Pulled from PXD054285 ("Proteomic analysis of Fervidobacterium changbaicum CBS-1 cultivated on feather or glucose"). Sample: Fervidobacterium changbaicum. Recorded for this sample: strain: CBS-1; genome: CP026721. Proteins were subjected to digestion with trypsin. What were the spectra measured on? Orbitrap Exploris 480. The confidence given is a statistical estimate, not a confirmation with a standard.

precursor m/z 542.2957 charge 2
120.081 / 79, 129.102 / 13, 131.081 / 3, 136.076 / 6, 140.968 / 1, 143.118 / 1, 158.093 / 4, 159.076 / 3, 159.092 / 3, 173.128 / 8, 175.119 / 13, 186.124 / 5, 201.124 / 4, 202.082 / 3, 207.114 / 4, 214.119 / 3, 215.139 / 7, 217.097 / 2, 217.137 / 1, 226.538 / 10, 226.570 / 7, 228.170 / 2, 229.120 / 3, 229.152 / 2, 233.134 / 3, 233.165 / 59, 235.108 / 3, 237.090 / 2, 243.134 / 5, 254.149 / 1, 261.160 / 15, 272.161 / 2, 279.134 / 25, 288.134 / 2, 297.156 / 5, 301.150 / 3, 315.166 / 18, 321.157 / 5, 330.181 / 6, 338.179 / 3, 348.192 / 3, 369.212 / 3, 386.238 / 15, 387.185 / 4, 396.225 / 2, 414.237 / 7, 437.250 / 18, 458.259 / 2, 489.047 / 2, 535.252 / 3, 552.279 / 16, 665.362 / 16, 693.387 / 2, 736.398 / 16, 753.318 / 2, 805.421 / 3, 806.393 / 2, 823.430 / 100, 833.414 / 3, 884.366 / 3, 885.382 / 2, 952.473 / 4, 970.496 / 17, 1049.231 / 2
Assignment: LFSAIDVYR
Chance of being right: 0.99
Theoretical neutral mass: 1082.5760 Da
Precursor error: +0.7 ppm
Share of listed intensity explained: 70%
Bonds covered: 8 of 8
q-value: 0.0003
Source protein: Glycosyl transferase family 1 (CBS1_00240, A0ABX5QPF0)
Location: 237-245
Species: Fervidobacterium changbaicum
Cleavage: one end was not made by the enzyme
Labelled peaks:
  120.08 Imm-F
  131.08 internal SA-28
  136.08 Imm-Y
  158.09 y1-17
  159.08 internal SA
  175.12 y1
  201.12 internal ID-28
  207.11 internal FS-28
  217.10 internal FS-18
  229.12 internal ID
  233.17 a2
  235.11 internal FS
  254.15 internal SAI-18
  261.16 b2
  272.16 internal SAI
  321.16 y2-17
  330.18 b3-18
  338.18 y2
  348.19 b3
  387.19 internal SAID
  437.25 y3
  535.25 y4-17
  552.28 y4
  665.36 y5
  736.40 y6
  805.42 y7-18
  823.43 y7
  970.50 y8